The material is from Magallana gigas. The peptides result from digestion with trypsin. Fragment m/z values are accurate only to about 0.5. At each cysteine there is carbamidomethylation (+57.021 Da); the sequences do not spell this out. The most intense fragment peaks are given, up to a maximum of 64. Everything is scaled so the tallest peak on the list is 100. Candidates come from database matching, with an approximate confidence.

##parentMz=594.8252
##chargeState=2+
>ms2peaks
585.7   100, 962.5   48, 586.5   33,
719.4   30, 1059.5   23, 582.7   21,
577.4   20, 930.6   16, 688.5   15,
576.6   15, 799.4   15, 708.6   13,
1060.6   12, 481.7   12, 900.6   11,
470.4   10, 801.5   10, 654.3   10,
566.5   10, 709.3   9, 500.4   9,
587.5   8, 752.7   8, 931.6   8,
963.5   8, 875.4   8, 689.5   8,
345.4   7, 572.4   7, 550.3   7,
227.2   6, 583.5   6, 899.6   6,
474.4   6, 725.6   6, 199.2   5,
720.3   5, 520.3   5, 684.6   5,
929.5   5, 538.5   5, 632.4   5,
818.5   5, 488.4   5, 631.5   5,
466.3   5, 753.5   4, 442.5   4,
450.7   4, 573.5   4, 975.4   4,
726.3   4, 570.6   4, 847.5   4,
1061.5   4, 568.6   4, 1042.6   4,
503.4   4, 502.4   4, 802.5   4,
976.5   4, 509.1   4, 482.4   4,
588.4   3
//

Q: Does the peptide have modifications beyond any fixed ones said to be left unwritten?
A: No, nothing to report.

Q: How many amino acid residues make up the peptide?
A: 11 residues in total.

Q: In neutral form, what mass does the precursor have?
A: Taking the proton mass 1.00728 off the m/z and then multiplying by 2 gives 1187.636 Da.

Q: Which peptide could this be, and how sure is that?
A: LLSGVSEQDLK
Confidence in the match: near certain, 99%
Also possible: none

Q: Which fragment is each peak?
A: 503.4 [y4+], 632.4 [y5+], 719.4 [y6+], 818.5 [y7+], 875.4 [y8+], 962.5 [y9+], 481.7 [y9++], 538.5 [y10++], 227.2 [b2+], 470.4 [b5+], 929.5 [b9+], 1042.6 [b10+], 199.2 [a2+], 585.7 [precursor-H2O++], 720.3 [y6+ isotope], 963.5 [y9+ isotope]

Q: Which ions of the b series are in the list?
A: b2, b5, b9 and b10.

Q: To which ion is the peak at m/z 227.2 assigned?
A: The peak at m/z 227.2 is the ion b2+, which here means the first 2 residues (LL), charge 1+.